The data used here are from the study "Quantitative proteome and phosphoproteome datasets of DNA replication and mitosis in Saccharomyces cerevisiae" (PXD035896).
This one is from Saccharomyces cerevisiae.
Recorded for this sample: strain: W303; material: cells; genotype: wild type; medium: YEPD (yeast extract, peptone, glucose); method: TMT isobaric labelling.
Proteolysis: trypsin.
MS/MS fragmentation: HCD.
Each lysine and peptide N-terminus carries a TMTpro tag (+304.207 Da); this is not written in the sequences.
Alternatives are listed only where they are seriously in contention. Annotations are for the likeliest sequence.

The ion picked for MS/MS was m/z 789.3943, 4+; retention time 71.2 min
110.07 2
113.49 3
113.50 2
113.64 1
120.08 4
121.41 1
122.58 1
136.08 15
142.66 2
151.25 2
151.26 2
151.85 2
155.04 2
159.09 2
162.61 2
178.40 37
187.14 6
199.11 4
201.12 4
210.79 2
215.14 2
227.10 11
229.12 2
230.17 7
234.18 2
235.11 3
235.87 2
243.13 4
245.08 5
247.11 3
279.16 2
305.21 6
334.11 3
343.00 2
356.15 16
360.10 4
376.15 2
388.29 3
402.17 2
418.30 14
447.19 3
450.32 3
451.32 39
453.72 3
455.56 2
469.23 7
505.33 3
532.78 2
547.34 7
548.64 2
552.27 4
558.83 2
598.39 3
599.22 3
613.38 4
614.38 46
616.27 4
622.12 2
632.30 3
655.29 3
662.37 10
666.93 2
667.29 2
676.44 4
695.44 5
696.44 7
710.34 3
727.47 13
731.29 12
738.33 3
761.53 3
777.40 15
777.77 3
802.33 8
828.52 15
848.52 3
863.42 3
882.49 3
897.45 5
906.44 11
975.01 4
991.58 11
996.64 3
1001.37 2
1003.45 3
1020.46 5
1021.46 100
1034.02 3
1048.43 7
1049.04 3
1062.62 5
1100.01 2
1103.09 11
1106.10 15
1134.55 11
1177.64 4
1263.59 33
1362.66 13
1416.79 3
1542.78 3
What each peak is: y1 +K at 451.32, y2 +Y at 614.38, y3 +L at 727.47, y4 +T at 828.52, y5 +Y at 991.58, y6 +A at 1062.62, y7 +D at 1177.64, b1 +L at 418.30, b2 +E at 547.34, b3 +D at 662.37, b4 +D at 777.40, b5 +E at 906.44, b6 +D at 1021.46, b7 +I at 1134.55, b8 +E at 1263.59, b9 +V at 1362.66, b6-H2O at 1003.45, internal TL-CO at 187.14, internal PE-CO at 199.11, internal DI-CO at 201.12, internal TL at 215.14, internal PE at 227.10, internal DI at 229.12, internal AY at 235.11, internal IE at 243.13, internal ED at 245.08, internal M[+15.9949]DA at 334.11, internal PEE at 356.15, internal EDD at 360.10, internal LM[+15.9949]D at 376.15, internal LM[+15.9949]DA at 447.19, internal PEEL at 469.23, internal PEELM[+15.9949] at 616.27, internal PEELM[+15.9949]D at 731.29, immonium Y at 136.08, tag ion at 305.21
Shortlist:
  LEDDEDIEVPEELM[+15.9949]DAYTLYK (secure)
Formula: C127[13C]14H218N24[15N]4O50S
Intensity explained: 65%
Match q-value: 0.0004
Organism: Saccharomyces cerevisiae
Neutral mass: 3153.548 Da
Stretches of unproven order: P10-M14